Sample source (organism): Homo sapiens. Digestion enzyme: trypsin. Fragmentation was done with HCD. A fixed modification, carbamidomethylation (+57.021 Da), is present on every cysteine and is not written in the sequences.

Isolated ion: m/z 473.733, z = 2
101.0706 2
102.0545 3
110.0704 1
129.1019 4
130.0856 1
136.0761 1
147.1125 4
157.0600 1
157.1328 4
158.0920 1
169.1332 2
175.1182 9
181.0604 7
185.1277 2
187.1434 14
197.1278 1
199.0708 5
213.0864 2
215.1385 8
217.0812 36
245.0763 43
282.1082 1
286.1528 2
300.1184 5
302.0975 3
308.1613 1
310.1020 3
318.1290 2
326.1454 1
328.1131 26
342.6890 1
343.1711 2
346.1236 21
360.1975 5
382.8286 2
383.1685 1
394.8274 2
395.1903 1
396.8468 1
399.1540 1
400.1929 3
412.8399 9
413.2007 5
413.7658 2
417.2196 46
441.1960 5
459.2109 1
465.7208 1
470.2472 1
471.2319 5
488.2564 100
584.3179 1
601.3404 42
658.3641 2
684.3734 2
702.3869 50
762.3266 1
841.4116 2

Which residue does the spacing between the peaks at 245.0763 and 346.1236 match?
The gap amounts to 101.0473; the matching residue is threonine (T) at residue mass 101.0477.

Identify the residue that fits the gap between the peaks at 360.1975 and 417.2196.
Measured gap 57.0221 versus residue mass 57.0215: a match to glycine (G).

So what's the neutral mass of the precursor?
(m/z − 1.00728) × 2 = 945.451 Da.

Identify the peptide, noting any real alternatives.
#1 DETLAGGQR (0.99)

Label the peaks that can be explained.
175.1182 (y1); 360.1975 (y3); 417.2196 (y4); 488.2564 (y5); 601.3404 (y6); 702.3869 (y7); 245.0763 (b2); 346.1236 (b3); 459.2109 (b4); 158.0920 (y1-17); 286.1528 (y2-17); 343.1711 (y3-17); 400.1929 (y4-17); 471.2319 (y5-17); 584.3179 (y6-17); 684.3734 (y7-18); 342.6890 (y7-18(2+)); 328.1131 (b3-18); 441.1960 (b4-18); 217.0812 (a2); 318.1290 (a3); 157.1328 (int. LA-28); 185.1277 (int. LA); 187.1434 (int. TL-28); 197.1278 (int. TL-18); 215.1385 (int. TL); 101.0706 (imm(Q)); 102.0545 (imm(E))

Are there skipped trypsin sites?
No missed cleavages.

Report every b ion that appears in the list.
b2, b3 and b4.